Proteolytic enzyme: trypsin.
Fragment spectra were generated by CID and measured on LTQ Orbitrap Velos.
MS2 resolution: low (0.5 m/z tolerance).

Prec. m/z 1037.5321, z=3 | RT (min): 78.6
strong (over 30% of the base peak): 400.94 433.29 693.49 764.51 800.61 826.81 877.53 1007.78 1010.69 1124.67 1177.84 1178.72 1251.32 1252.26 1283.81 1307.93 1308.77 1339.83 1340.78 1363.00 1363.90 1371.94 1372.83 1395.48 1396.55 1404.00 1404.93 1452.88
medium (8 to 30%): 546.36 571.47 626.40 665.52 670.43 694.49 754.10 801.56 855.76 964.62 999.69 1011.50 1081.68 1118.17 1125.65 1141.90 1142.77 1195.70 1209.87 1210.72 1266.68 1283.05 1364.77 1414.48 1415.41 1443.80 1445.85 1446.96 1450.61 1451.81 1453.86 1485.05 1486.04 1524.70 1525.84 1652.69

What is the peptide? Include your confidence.
  (+304.21)-QLFALSC(+57.02)AAEEQGM(+15.99)LPEDLSGVIRR (99%)

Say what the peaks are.
400.94: y7²⁺ | 433.29: b1 | 546.36: b2 | 571.47: y10²⁺ | 665.52: a3 | 670.43: y6-NH3 | 693.49: b3 | 694.49: b3+i | 764.51: b4 | 800.61: y7 | 801.56: y7+i | 826.81: b12²⁺ | 855.76: b13²⁺ or y23³⁺ | 877.53: b5 | 964.62: b6 | 1124.67: b7 | 1125.65: b7+i | 1195.70: b8 | 1209.87: y22²⁺ | 1266.68: b9 | 1283.05: y23²⁺ | 1339.83: y24²⁺ | 1524.70: b11 | 1525.84: b11+i

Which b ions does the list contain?
b1, b2, b3, b4, b5, b6, b7, b8, b9, b11 and b12.